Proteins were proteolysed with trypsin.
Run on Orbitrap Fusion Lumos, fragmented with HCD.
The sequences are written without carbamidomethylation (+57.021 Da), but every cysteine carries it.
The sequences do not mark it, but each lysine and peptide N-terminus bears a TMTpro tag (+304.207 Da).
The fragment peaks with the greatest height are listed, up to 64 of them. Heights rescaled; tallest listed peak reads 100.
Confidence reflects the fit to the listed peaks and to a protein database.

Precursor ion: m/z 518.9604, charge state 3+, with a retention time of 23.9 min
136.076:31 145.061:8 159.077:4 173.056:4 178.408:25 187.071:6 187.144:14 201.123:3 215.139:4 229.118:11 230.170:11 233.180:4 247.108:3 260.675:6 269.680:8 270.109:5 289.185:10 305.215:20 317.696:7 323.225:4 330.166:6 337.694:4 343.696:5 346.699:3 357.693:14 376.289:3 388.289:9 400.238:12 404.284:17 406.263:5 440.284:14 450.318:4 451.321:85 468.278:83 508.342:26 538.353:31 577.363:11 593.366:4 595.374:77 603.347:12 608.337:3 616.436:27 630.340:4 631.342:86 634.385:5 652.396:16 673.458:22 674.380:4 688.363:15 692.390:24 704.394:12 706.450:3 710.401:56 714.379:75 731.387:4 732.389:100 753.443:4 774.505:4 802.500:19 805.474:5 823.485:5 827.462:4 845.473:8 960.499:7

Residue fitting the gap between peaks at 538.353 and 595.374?
For a gap of 57.021, the match is glycine (G), with residue mass 57.021.

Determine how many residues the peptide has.
8 residues in total.

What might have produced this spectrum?
YYTLN(deam)GSK
Certainty: 0.99
Also possible: none

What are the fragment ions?
ion	m/z
b3	732.389
b2	631.342
y1	451.321
b1	468.278
y3	595.374
b3-H2O	714.379
y4	710.401
y2	538.353
Imm-Y	136.076
y4-H2O	692.390
cleaved tag	305.215
int TL-CO	187.144
a1	440.284
a3	704.394
a2	603.347
int LN(deam)	229.118
y3-H2O	577.363
y3-H2O++	289.185
b4	845.473
y2++	269.680
int GS	145.061
b5	960.499
int TLN(deam)	330.166
y2-H2O++	260.675
y5-H2O	805.474
y5	823.485
int TL	215.139
b4-H2O	827.462
int N(deam)G	173.056
y4-H2O++	346.699
int LN(deam)-CO	201.123

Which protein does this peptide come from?
Very long-chain specific acyl-CoA dehydrogenase, mitochondrial (ACADVL, P49748), residues 240 to 247.